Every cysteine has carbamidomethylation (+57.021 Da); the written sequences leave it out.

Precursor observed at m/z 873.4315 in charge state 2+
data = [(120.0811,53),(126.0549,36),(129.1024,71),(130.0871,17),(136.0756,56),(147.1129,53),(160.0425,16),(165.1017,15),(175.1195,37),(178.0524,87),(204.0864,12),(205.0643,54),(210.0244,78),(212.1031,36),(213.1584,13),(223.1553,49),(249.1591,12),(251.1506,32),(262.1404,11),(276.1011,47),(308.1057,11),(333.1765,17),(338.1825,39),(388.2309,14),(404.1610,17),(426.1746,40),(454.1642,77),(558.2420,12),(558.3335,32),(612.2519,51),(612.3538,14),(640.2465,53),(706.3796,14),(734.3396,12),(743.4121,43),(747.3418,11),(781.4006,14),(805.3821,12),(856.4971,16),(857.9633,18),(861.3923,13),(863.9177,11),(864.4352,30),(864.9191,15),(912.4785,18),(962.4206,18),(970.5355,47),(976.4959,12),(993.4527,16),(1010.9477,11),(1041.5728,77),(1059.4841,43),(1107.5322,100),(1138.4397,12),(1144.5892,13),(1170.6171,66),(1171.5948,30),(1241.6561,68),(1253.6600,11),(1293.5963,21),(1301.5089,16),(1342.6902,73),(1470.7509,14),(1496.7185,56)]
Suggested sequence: M[Oxidation]GAQTAEANINAGIAAAR
Certainty: 99%
Modified residues: oxidation on M1; Formula: C70H120N24O26S; Calculated monoisotopic mass: 1744.8526 Da; Mass error: -2.4 ppm; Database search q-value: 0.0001; Observed mass: 1744.848 Da; Stretches of unproven order: M1-G2, N11-A12, G13-I14
Ion assignments:
175.1195	y1
205.0643	b2
212.1031	b3-CH4SO
276.1011	b3
388.2309	y4
404.1610	b4
558.2420	b6-H2O
558.3335	y6
612.3538	y7-NH3
743.4121	y8
856.4971	y9
864.4352	prec-H2O++
864.9191	prec-NH3++
970.5355	y10
1041.5728	y11
1170.6171	y12
1241.6561	y13
1342.6902	y14
1470.7509	y15

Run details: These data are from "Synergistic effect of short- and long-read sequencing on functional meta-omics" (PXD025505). The study compares short-read, long-read and hybrid metagenomic assemblies for gene and protein prediction. For one human fecal sample from a healthy volunteer, metatranscriptomic and metaproteomic data were used to check the metagenome-based protein predictions. The single metaproteomic run is searched against the predicted protein databases. Recorded for this sample: organism: human gut metagenome; material: feces; clinical group: healthy; extract: protein fraction from sequential DNA/RNA/protein extraction, in-gel tryptic digest. The digest was prepared with trypsin. Data acquired on Q Exactive HF.